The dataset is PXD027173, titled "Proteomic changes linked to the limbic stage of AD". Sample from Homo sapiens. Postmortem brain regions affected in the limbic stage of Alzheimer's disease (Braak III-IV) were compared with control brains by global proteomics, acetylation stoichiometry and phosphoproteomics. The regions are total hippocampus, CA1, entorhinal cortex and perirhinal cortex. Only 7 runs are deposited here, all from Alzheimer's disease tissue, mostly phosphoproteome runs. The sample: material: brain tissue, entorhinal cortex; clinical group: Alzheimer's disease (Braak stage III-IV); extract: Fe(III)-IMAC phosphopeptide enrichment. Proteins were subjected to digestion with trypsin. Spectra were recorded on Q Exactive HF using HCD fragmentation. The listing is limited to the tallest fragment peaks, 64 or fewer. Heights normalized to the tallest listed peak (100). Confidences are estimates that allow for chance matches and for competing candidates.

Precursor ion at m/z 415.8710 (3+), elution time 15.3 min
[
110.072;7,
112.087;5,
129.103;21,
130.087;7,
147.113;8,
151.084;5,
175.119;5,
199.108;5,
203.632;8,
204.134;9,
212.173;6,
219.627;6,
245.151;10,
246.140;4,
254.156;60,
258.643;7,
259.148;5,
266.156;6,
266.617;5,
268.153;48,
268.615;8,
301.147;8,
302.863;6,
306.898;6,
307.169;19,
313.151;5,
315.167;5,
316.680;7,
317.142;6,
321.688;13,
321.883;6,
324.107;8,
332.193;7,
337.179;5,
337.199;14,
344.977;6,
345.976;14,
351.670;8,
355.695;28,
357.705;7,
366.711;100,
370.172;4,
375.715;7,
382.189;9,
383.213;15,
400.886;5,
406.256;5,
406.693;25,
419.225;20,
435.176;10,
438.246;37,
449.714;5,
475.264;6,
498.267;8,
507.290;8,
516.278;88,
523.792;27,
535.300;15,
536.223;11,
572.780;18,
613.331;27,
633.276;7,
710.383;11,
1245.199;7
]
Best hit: TPRT[Phospho]PPPSQGK (confidence 75%) / T[Phospho]PRTPPPSQGK (confidence 25%)
Protein match: Myelin basic protein (MBP, P02686)
Residues: 229-239
Protein's organism: Homo sapiens
Precursor neutral mass: 1244.591 Da
Assignments (best match): 147.113 is y1+ | 204.134 is y2+ | 332.193 is y3+ | 419.225 is y4+ | 516.278 is y5+ | 258.643 is y5++ | 613.331 is y6+ | 307.169 is y6++ | 710.383 is y7+ | 355.695 is y7++ | 572.780 is y10++ | 382.189 is y10+++ | 199.108 is b2+ | 536.223 is b4+ | 268.615 is b4++ | 633.276 is b5+ | 317.142 is b5++ | 129.103 is y1-H2O+ | 130.087 is y1-NH3+ | 315.167 is y3-NH3+ | 498.267 is y5-H2O+ | 475.264 is y9-H3PO4++ | 523.792 is y10-H3PO4++ | 337.199 is b3-H2O+ | 438.246 is b4-H3PO4+ | 219.627 is b4-H3PO4++ | 535.300 is b5-H3PO4+ | 268.153 is b5-H3PO4++ | 316.680 is b6-H3PO4++ | 383.213 is precursor-H3PO4+++ | 313.151 is int PSQ | 370.172 is int PSQG | 435.176 is int PRT[Phospho] | 112.087 is imm R-NH3